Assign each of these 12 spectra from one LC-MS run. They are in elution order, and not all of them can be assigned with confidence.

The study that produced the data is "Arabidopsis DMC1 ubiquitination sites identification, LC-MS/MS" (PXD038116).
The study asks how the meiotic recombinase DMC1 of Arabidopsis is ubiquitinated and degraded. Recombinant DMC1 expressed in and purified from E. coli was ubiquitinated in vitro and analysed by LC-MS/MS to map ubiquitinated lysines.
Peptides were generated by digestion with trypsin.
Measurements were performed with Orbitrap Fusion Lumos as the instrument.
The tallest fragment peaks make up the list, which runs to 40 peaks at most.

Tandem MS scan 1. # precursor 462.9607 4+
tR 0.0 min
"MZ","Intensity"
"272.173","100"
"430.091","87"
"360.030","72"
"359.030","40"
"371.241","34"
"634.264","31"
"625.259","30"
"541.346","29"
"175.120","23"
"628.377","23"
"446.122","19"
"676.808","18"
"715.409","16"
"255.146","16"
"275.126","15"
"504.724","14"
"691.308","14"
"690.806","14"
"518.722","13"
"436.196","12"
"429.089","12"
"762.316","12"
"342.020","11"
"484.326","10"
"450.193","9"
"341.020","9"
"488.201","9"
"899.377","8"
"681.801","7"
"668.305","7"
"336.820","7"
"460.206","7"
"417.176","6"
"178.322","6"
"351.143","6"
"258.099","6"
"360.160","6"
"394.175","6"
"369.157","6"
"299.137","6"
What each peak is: no assignments
Peptide: unknown

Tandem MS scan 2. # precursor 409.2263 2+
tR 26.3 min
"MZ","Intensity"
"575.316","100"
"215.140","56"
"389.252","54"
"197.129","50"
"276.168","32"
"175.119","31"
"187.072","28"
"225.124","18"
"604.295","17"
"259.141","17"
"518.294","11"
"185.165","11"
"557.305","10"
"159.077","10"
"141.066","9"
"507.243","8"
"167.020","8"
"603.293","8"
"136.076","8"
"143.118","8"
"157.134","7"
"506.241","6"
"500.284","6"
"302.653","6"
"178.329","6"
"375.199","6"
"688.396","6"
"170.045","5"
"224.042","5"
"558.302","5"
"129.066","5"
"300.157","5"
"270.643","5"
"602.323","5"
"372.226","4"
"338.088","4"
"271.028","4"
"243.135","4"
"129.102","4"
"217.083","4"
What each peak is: y1 +R = 175.12, y2 +T = 276.17, y3 +I = 389.25, y4 +E = 518.29, y5 +G = 575.32, y6 +L = 688.40, b2 +EL = 243.14, b3 +G = 300.16, y2-17 = 259.14, y3-17 = 372.23, y4-18 = 500.28, y5-18 = 557.31, b2-18 = 225.12, a2 = 215.14, internal-GE-28 = 159.08, internal-GE = 187.07
Peptide: ELGEITR
Est. probability: 0.95
Runners-up: none

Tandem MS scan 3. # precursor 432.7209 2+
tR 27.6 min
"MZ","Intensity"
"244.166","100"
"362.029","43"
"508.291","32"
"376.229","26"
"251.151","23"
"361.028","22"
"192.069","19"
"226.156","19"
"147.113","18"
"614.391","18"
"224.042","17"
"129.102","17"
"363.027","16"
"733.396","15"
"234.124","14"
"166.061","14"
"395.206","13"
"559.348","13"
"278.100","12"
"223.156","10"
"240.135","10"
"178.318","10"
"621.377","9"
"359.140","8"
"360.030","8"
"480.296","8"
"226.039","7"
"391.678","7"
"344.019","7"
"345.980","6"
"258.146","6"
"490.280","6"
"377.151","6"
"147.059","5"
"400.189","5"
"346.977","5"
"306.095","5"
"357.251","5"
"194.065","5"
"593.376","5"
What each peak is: y1 +K = 147.11, y2 +P = 244.17, y3 +L = 357.25, y5 +TT = 559.35, y6 +C[Propionamide] = 733.40, b2 +MC[Propionamide] = 306.10, y1-18 = 129.10, y2-18 = 226.16, a2 = 278.10, internal-C[Propionamide]TT-18 = 359.14, internal-C[Propionamide]TT = 377.15
Peptide: MC[Propionamide]TTLPK
Est. probability: 0.85
Runners-up: none

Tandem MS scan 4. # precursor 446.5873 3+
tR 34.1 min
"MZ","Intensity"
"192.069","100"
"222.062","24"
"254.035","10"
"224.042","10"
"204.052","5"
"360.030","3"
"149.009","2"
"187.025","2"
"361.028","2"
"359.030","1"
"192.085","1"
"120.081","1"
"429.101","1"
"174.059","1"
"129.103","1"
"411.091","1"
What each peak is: no assignments
Peptide: none found

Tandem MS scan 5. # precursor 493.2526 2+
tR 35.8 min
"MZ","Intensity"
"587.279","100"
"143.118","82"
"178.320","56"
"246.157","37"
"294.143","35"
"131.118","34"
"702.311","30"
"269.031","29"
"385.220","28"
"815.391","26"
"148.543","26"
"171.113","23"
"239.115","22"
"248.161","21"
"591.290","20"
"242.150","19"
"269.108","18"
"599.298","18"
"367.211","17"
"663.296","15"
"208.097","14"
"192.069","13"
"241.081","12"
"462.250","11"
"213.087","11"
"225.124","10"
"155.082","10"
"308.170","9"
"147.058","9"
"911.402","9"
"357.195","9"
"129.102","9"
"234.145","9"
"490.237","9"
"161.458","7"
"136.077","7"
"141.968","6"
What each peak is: y2 +AR = 246.16, y5 +PED = 587.28, y5^2 = 294.14, y6 +D = 702.31, y7 +L = 815.39, b2 +GI = 171.11, a2 = 143.12, internal-DP = 213.09
Peptide: GILDPEDAR
Est. probability: 0.75
Runners-up: none

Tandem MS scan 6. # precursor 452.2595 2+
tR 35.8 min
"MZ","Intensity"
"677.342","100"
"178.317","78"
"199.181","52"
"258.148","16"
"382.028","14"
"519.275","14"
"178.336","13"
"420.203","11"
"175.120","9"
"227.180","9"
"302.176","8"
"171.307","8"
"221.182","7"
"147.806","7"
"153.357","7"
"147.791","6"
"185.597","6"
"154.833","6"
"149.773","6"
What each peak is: y1 +R = 175.12, y4 +MGG = 420.20, y5 +V = 519.28, y7 +SA = 677.34, b2 +LI = 227.18, a2 = 199.18, internal-SAV = 258.15
Peptide: LISAVMGGR
Est. probability: 0.80
Runners-up: none

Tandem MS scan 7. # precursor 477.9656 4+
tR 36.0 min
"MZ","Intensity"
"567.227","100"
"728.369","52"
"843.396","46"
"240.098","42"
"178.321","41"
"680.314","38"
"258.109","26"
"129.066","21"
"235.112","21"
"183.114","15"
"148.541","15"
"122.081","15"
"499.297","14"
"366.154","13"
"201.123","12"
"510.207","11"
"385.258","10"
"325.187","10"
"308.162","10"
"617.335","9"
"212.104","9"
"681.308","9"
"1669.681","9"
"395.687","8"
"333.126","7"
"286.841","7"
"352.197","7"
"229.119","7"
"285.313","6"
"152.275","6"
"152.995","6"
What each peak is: no assignments
Peptide: no confident match

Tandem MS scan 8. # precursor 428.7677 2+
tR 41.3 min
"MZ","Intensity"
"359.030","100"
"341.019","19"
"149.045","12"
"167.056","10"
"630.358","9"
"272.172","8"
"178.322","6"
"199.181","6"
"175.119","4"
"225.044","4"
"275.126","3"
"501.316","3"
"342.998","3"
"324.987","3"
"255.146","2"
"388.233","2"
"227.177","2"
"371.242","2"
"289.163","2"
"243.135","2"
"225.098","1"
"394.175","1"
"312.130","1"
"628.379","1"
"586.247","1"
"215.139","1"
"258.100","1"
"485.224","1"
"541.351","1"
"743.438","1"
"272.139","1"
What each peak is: y1 +R = 175.12, y3 +GG = 289.16, y4 +V = 388.23, y5 +L = 501.32, y6 +E = 630.36, y7 +I = 743.44, b2 +LI = 227.18, y3-17 = 272.14, a2 = 199.18
Peptide: LIELVGGR
Est. probability: 0.90
Runners-up: none

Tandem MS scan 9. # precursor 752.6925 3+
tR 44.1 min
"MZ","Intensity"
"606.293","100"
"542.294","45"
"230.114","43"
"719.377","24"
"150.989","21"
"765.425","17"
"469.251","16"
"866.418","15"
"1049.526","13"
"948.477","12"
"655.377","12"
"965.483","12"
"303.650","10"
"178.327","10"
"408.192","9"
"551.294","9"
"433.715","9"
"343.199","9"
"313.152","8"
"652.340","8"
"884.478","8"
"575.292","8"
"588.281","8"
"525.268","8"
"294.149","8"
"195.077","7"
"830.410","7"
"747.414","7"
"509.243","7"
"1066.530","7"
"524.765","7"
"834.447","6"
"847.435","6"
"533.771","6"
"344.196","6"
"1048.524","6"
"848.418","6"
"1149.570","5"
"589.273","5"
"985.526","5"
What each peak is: no assignments
Peptide: unidentified

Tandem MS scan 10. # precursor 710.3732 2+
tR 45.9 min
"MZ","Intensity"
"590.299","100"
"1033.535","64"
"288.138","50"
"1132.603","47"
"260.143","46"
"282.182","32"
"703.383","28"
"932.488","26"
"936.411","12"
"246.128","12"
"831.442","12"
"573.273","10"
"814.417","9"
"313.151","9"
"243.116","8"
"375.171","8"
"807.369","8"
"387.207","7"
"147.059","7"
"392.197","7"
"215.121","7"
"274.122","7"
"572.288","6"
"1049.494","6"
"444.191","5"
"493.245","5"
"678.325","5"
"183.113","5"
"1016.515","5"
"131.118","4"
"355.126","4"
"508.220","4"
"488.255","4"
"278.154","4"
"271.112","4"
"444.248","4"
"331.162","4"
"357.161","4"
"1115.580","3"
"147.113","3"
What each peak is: no assignments
Peptide: unknown
Part of the spectrum fits: ENELEEAVMSDR [z=2] - y4 = 508.22, y6 = 678.33, y7 = 807.37, y8 = 936.41, y9 = 1049.49

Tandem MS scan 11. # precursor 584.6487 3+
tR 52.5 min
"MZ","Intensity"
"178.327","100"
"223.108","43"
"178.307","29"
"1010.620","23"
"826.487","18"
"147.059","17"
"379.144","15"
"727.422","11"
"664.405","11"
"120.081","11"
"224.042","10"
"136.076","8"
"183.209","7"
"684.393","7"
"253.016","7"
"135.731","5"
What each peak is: y7 = 727.42, y8 +V = 826.49, y10 +AI = 1010.62, y13^2 +GFI = 664.41, a2 = 223.11, internal-C[Propionamide]GF = 379.14, imm(F) = 120.08, imm(Y) = 136.08
Peptide: SYC[Propionamide]GFIAIVGRPNVGK
Est. probability: 0.90
Runners-up: none

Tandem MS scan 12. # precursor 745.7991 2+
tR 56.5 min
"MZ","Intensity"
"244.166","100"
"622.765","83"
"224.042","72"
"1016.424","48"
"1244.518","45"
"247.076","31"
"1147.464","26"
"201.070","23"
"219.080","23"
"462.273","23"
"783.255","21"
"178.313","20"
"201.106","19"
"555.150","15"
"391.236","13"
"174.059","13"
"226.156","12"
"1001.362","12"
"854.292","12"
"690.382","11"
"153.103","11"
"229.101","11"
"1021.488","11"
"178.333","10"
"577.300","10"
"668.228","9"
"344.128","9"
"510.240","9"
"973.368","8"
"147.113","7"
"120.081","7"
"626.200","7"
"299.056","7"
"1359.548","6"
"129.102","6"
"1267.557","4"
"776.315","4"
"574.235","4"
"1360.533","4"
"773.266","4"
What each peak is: y1 +K = 147.11, y10 = 1244.52, y10^2 = 622.77, y11 +D = 1359.55, b2 +MD = 247.08, y1-18 = 129.10, a2 = 219.08, imm(F) = 120.08
Peptide: MDWSC[Propionamide]GGFSC[Propionamide]QK
Est. probability: 0.25
Runners-up: none